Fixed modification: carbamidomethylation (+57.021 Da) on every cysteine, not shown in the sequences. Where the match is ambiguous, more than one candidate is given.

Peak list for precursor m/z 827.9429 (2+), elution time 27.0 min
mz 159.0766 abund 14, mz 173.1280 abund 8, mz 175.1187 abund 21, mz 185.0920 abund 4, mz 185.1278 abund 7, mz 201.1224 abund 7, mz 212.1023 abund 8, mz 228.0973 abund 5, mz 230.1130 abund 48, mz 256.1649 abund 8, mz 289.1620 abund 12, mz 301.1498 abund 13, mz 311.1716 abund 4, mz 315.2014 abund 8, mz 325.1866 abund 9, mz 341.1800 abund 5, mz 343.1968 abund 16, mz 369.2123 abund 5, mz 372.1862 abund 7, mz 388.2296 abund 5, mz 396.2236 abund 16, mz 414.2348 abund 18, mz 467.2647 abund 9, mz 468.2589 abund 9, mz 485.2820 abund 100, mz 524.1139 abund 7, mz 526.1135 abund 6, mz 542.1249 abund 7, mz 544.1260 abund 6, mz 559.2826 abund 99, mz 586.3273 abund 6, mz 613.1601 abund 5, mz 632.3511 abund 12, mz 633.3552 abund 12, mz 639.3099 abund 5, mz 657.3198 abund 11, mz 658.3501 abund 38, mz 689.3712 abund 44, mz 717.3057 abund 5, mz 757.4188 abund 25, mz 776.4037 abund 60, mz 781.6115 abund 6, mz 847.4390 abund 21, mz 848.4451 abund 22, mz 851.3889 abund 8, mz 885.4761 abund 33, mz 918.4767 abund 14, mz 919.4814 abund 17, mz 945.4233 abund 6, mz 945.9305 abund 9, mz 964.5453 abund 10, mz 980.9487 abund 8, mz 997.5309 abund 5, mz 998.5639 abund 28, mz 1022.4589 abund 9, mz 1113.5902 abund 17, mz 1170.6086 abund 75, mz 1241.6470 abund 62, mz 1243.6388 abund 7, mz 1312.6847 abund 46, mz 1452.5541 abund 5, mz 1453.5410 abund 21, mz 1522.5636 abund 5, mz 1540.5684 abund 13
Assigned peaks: 159.0766 is b2 | 175.1187 is y1 | 212.1023 is b3-H2O | 230.1130 is b3 | 311.1716 is b4-H2O | 559.2826 is y5 | 658.3501 is y6 | 997.5309 is b11
Shortlist:
1) SAAVAAGDLQLVPASER (very likely)
Modifications: none
Elemental formula: C70H119N21O25
Monoisotopic mass: 1653.8686 Da
Mass error: +1.6 ppm
Backbone bonds with an ion: 5 of 16
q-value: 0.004
Source protein: PRKR-interacting protein 1 (LOC107789453, A0A1S3ZQU4)
Neutral mass: 1653.871 Da

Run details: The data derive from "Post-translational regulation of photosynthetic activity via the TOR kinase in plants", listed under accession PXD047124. Taxonomy: Nicotiana benthamiana. Experimental condition: material: leaf; treatment: AZD-8055 (TOR inhibitor); dose: 10 µM. Proteins were digested with trypsin. Acquisition details: instrument Q Exactive, fragmentation HCD.